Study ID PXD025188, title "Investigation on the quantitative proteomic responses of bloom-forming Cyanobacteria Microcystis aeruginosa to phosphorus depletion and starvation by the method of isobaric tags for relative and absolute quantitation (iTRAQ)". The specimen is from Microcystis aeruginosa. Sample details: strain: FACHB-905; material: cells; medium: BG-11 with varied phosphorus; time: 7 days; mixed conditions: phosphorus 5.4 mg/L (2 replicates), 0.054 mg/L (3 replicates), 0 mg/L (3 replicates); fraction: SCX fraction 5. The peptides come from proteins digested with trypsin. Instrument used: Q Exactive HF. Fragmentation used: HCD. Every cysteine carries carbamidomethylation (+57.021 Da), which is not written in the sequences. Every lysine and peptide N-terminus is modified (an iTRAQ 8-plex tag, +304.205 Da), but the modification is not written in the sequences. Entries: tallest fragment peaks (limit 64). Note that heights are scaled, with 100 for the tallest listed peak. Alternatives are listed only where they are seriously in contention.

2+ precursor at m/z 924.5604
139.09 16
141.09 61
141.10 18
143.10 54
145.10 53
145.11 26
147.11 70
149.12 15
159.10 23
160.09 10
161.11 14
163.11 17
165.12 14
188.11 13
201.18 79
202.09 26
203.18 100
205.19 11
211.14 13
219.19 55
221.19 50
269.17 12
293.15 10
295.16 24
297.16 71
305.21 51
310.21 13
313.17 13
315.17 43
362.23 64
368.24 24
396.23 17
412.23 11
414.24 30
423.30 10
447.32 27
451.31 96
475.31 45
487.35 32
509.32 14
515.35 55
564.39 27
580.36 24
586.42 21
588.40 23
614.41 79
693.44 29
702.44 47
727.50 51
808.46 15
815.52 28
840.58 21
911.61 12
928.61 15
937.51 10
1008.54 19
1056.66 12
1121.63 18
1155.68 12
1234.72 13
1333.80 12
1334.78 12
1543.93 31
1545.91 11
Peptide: PLVIIAEDIEK
How sure: 0.99
Modified residues: only the fixed ones | Molecular formula: C71[13C]14H146N18[15N]2O24 | Theoretical neutral mass: 1847.1229 Da | Backbone bonds with an ion: 9 of 10 | Source protein: Chaperonin GroEL (groEL1, B0JUI2) | Order taken from the database: P1-L2
Annotation:
451.31: y(1)
614.41: b(3)
515.35: b(2)
727.50: b(4)
305.21: whole tag
487.35: a(2)
693.44: y(3)
580.36: y(2)
586.42: a(3)
840.58: b(5)
1008.54: y(6)
1121.63: y(7)
808.46: y(4)
1234.72: y(8)
1333.80: y(9)
1155.68: b(8)
911.61: b(6)
937.51: y(5)